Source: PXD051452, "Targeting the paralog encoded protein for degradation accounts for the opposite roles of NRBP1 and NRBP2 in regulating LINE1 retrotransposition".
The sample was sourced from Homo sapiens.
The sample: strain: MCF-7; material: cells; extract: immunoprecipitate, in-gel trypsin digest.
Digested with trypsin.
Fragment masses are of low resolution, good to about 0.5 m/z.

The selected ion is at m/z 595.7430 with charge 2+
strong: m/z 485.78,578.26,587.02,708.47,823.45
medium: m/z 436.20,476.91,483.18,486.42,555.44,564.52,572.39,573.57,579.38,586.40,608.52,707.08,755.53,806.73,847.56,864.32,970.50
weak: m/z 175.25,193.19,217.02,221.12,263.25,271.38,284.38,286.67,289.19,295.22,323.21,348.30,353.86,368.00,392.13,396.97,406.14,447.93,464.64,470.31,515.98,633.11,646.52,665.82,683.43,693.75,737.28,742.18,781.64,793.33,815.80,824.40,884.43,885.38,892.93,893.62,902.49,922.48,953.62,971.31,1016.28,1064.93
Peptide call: GYFDEE(me)M(ox)NR
Confidence: fairly confident, 85%
Lower-ranked matches: GYFDE(me)EM(ox)NR (doubtful, 5%)
Calculated mass: 1189.4710 Da
Error: +0.4 ppm
Backbone bonds with an ion: 7 of 8
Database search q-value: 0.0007
Order not fixed by the main ion series: G1-Y2
Ion assignments, assuming the first: 175.25 = y1+; 289.19 = y2+; 436.20 = y3+; 579.38 = y4+; 708.47 = y5+; 823.45 = y6+; 970.50 = y7+; 485.78 = y7++; 221.12 = b2+; 483.18 = b4+; 755.53 = b6+; 902.49 = b7+; 271.38 = y2-H2O+; 953.62 = y7-NH3+; 476.91 = y7-H2O++; 737.28 = b6-H2O+; 884.43 = b7-H2O+; 193.19 = a2+; 587.02 = precursor-H2O++; 824.40 = y6+ isotope; 885.38 = b7-H2O+ isotope; 971.31 = y7+ isotope